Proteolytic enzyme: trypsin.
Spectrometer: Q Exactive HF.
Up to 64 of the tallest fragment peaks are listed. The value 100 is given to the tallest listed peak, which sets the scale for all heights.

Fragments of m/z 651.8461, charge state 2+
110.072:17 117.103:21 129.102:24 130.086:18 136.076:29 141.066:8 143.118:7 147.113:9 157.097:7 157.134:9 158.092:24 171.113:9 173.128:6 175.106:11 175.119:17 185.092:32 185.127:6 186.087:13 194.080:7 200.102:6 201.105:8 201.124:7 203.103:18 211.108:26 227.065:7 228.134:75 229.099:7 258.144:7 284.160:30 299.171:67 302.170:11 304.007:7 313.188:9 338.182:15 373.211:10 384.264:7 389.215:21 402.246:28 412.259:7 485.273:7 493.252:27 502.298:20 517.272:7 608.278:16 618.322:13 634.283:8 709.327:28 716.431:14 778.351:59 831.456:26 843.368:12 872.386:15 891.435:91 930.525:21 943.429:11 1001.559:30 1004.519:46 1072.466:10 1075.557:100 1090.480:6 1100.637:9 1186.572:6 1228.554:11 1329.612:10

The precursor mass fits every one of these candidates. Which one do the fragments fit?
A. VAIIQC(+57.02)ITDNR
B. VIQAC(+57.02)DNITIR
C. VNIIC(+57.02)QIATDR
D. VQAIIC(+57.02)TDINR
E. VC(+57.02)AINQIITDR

D. Matches (b and y ions) = 4 for A, 3 for B, 1 for C, 11 for D and 2 for E.

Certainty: 99%
Identified fragments: [(175.119, "y1+ +R"), (402.246, "y3+ +IN"), (517.272, "y4+ +D"), (618.322, "y5+ +T"), (778.351, "y6+ +C(+57.02)"), (891.435, "y7+ +I"), (1004.519, "y8+ +I"), (1075.557, "y9+ +A"), (228.134, "b2+ +VQ"), (299.171, "b3+ +A"), (412.259, "b4+ +I"), (158.092, "y1-NH3+"), (211.108, "b2-NH3+"), (384.264, "a4+"), (157.134, "AI-CO internal"), (185.127, "AI internal"), (200.102, "QA internal"), (313.188, "QAI internal")]